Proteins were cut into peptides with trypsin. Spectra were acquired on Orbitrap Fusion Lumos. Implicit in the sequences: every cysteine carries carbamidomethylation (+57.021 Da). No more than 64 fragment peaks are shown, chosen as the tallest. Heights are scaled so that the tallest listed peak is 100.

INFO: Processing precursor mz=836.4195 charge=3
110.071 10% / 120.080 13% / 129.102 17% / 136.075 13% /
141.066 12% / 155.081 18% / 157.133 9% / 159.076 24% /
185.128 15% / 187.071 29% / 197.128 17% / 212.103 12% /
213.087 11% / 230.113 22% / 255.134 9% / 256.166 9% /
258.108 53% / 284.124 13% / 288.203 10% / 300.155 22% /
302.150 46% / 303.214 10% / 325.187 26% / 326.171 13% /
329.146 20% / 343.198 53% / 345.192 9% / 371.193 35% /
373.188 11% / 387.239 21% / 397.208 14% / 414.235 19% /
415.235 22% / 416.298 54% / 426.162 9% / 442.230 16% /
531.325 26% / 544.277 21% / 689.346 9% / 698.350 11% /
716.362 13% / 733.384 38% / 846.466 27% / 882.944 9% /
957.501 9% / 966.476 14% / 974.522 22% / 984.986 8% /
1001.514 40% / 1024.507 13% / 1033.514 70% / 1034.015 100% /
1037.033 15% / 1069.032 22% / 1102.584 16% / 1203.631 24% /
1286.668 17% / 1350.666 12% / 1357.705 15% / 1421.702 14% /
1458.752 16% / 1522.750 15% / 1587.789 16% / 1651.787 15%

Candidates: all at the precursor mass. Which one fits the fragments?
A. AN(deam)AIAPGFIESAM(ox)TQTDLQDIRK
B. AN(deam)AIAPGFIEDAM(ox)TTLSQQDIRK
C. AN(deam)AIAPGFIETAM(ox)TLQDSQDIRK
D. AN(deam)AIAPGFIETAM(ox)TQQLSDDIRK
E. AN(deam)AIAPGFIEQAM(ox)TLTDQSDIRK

Final answer: D, AN(deam)AIAPGFIETAM(ox)TQQLSDDIRK.

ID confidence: 0.98
Ion assignments: y2 at 303.214 | y3 at 416.298 | y4 at 531.325 | y6 at 733.384 | y7 at 846.466 | y8 at 974.522 | y9 at 1102.584 | y10 at 1203.631 | y11 at 1350.666 | y12 at 1421.702 | y13 at 1522.750 | y14 at 1651.787 | y15^2 at 882.944 | y17^2 at 984.986 | y18^2 at 1033.514 | y19^2 at 1069.032 | b2 at 187.071 | b3 at 258.108 | b4 at 371.193 | b5 at 442.230 | y1-H2O at 129.102 | y6-NH3 at 716.362 | y8-NH3 at 957.501 | y11-CH4SO at 1286.668 | y12-CH4SO at 1357.705 | y13-CH4SO at 1458.752 | y14-CH4SO at 1587.789 | y18-CH4SO^2 at 1001.514 | y18-H2O^2 at 1024.507 | y19-CH4SO^2 at 1037.033 | a2 at 159.076 | a3 at 230.113 | a4 at 343.198 | a5 at 414.235 | internal PG at 155.081 | internal AI-CO at 157.133 | internal AI at 185.128 | internal AIA at 256.166 | internal N(deam)AI at 300.155 | internal PGF at 302.150 | internal APGF at 373.188 | internal PGFI at 415.235 | internal PGFIE at 544.277 | Imm-F at 120.080 | y18^2 isotope at 1034.015